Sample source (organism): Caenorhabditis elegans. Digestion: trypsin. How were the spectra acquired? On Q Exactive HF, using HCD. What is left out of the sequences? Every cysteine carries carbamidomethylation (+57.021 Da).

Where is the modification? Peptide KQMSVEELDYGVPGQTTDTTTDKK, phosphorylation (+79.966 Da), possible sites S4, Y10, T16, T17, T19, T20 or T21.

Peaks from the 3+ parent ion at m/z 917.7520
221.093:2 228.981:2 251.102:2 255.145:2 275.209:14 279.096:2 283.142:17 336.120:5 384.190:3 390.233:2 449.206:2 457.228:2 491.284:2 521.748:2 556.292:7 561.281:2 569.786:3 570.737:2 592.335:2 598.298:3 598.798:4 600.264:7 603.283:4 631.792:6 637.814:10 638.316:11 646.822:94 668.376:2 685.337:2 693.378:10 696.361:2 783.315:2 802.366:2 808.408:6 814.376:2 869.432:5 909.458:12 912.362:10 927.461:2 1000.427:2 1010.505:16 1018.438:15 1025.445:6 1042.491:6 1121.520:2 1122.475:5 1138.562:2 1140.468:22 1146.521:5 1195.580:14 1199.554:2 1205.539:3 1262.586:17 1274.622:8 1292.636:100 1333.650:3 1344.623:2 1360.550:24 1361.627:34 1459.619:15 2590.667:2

The modified site is S4, giving KQMS[Phospho]VEELDYGVPGQTTDTTTDKK. The signal assigned to b7+ at 912.362, b8+ at 1025.445 and b9+ at 1140.468 is compatible with S4 and not with Y10. y12++ at 646.822, y12+ at 1292.636 and b11+ at 1360.550 will fit S4 but will not fit T16. Putting the modification on S4 matches y12++ at 646.822, y12+ at 1292.636 and b11+ at 1360.550; putting it on T17 does not.

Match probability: 0.99
What each peak is: y2+ at 275.209, y3+ at 390.233, y4+ at 491.284, y5+ at 592.335, y6+ at 693.378, y7+ at 808.408, y8+ at 909.458, y9+ at 1010.505, y10+ at 1138.562, y10++ at 569.786, y11+ at 1195.580, y11++ at 598.298, y12+ at 1292.636, y12++ at 646.822, y13++ at 696.361, b6+ at 783.315, b7+ at 912.362, b8+ at 1025.445, b9+ at 1140.468, b9++ at 570.737, b11+ at 1360.550, b12+ at 1459.619, y10-NH3+ at 1121.520, y10-NH3++ at 561.281, y12-H2O+ at 1274.622, y12-H2O++ at 637.814, y12-NH3++ at 638.316, b4-H3PO4+ at 457.228, b5-H3PO4+ at 556.292, b6-H3PO4+ at 685.337, b7-H3PO4+ at 814.376, b8-H3PO4+ at 927.461, b9-H3PO4+ at 1042.491, b9-H3PO4++ at 521.748, b10-H3PO4+ at 1205.539, b10-H3PO4++ at 603.283, b11-H3PO4+ at 1262.586, b11-H3PO4++ at 631.792, b12-H3PO4+ at 1361.627, int(YG) at 221.093, int(DY-CO) at 251.102, int(DY) at 279.096, int(PGQ) at 283.142, int(DYG) at 336.120, int(PGQT) at 384.190, int(LDYG) at 449.206, int(PGQTTD) at 600.264, y11++ isotope at 598.798